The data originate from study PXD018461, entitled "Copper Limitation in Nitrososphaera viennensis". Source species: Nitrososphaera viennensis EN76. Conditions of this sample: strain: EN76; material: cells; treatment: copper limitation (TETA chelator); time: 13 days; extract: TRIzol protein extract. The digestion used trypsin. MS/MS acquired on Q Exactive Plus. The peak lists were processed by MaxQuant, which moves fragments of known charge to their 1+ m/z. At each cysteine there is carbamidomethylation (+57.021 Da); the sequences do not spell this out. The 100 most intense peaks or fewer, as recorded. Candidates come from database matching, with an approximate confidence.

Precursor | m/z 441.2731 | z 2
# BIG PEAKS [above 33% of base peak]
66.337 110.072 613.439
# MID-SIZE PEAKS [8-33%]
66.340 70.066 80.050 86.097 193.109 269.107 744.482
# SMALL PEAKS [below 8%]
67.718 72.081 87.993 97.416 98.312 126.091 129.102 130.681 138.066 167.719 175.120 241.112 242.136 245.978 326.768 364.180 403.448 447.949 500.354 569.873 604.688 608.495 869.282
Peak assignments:
mz,ion
72.081,Imm-V
86.097,Imm-L/I
110.072,Imm-H
175.120,y1
241.112,a2
269.107,b2
364.180,b3-H2O
500.354,y4
613.439,y5
744.482,y6
Proposed peptide: HMIVILR
Reliability: 0.99
Theoretical neutral mass: 880.5317 Da; Explained intensity: 54%; Bond coverage: 4 of 6; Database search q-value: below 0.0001; From protein: Cell division protein SepF (NVIE_000440, A0A060HM15); Position in protein: 36-42; Measured neutral mass: 880.532 Da